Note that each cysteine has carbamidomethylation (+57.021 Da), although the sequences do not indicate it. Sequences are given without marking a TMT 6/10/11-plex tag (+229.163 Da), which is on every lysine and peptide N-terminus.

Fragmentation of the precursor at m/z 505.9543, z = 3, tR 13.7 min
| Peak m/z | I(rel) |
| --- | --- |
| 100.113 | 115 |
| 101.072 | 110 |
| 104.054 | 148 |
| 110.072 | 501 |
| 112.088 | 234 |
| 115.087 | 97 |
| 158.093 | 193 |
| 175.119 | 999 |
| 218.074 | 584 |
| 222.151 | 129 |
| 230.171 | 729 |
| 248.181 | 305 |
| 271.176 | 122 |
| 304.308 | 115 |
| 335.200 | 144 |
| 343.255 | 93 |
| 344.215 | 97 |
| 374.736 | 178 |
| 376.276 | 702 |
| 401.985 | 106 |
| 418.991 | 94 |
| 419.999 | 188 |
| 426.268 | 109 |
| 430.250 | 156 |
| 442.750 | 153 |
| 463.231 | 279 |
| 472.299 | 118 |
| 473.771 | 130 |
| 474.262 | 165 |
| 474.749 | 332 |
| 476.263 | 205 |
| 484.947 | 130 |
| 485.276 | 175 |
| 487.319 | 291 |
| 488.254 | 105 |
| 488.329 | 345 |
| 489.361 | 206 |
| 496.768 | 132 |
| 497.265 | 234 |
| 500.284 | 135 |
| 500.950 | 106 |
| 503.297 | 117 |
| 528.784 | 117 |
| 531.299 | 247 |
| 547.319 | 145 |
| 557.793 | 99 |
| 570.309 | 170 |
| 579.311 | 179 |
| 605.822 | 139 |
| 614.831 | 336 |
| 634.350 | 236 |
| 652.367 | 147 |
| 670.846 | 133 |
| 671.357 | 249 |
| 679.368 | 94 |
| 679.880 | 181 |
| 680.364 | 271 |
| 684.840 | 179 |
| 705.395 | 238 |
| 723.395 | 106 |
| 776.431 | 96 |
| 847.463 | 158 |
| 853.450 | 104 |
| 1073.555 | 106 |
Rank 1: GRPEAAASSTALR, probability 0.99
PTMs: only the fixed ones; Molecular formula: C60[13C]4H111N20[15N]O21; Calculated monoisotopic mass: 1514.8368 Da; Precursor error: +2.8 ppm; Share of listed intensity explained: 42%; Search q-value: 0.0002; Measured neutral mass: 1514.841 Da; Order taken from the database: G1-R2, P3-E4
Explained peaks: 175.119: y1; 547.319: y5; 634.350: y6; 705.395: y7; 776.431: y8; 847.463: y9; 1073.555: y11; 222.151: b2++; 335.200: b4++; 485.276: b8++; 528.784: b9++; 579.311: b10++; 614.831: b11++; 671.357: b12++; 158.093: y1-NH3; 271.176: y2-NH3; 426.268: b2-NH3; 652.367: b4-NH3; 723.395: b5-NH3; 476.263: b8-H2O++; 570.309: b10-H2O++; 605.822: b11-H2O++; 500.284: precursor-NH3+++; 112.088: immonium R-NH3; 230.171: cleaved tag

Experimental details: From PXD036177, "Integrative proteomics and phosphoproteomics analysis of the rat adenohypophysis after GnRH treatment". Sample organism: Rattus norvegicus. The study asks how gonadotropin-releasing hormone (GnRH) stimulation changes protein abundance and protein phosphorylation in the rat adenohypophysis, in relation to FSH synthesis and secretion. Male rats received a GnRH analog (gonadorelin) or served as negative controls, three pooled replicates per group. Samples were TMT-labelled, combined, fractionated by high-pH HPLC and analysed for the proteome and an IMAC-enriched phosphoproteome. Sample details: material: adenohypophysis; multiplexed conditions: negative control and GnRH (gonadorelin) treated. Protein digestion was performed with trypsin. Measured on Q Exactive HF (HCD).